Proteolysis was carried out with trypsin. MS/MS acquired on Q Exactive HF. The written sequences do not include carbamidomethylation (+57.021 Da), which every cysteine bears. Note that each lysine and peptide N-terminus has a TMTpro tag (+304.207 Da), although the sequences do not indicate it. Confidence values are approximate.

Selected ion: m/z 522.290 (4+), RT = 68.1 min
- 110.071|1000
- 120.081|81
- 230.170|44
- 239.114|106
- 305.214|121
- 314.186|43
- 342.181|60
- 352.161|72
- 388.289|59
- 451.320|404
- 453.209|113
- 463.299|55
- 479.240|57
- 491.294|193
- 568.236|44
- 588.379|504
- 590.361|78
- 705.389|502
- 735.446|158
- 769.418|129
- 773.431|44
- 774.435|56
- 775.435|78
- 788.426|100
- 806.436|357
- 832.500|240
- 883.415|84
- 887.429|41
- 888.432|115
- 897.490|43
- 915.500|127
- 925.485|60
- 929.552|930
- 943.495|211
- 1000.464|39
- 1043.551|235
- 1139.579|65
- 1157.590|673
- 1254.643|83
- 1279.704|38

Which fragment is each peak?
- immonium H, 110.071
- immonium F, 120.081
- TH internal, 239.114
- cleaved tag, 305.214
- PPF internal, 342.181
- HVD internal, 352.161
- y1, 451.320
- VDTH internal, 453.209
- a1, 463.299
- PPFH internal, 479.240
- b1, 491.294
- y2, 588.379
- b2, 590.361
- b3, 705.389
- y3, 735.446
- b4-H2O, 788.426
- b4, 806.436
- y4, 832.500
- a5, 915.500
- b5-H2O, 925.485
- y5, 929.552
- b5, 943.495
- b7-H2O, 1139.579
- b7, 1157.590
- b8, 1254.643

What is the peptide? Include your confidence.
* WVDTHVDPPFHK 99%

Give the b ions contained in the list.
b1, b2, b3, b4, b5, b7 and b8.

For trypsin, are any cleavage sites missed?
Missed cleavages: none.